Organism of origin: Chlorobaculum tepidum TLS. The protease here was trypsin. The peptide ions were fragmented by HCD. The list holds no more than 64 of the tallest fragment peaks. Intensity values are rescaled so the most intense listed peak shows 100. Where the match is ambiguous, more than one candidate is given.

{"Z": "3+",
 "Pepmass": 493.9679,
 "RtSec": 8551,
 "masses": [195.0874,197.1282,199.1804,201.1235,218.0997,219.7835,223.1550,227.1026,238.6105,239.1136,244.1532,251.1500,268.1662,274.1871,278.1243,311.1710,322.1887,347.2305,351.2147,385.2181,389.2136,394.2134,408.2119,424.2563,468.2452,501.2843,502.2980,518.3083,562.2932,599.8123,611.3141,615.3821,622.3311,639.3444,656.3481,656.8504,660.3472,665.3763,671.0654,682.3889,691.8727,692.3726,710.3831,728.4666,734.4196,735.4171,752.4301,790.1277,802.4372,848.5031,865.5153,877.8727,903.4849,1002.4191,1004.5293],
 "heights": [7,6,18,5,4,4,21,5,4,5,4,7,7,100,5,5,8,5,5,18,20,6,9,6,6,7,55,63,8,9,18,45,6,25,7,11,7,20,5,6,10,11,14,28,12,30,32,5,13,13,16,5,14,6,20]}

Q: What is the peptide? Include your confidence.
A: LKENPGLLILDVR [0.99]

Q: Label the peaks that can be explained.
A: 268.1662 is int(PGL), 274.1871 is y2, 311.1710 is b6-H2O^2+, 389.2136 is y3, 424.2563 is b8-H2O^2+, 468.2452 is b4-NH3, 502.2980 is y4, 615.3821 is y5, 639.3444 is b6, 728.4666 is y6, 734.4196 is b7-H2O, 752.4301 is b7, 865.5153 is b8

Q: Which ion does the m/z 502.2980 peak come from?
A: m/z: 502.2980 | Ion: y4 | Description: the last 4 residues (LDVR), charge 1+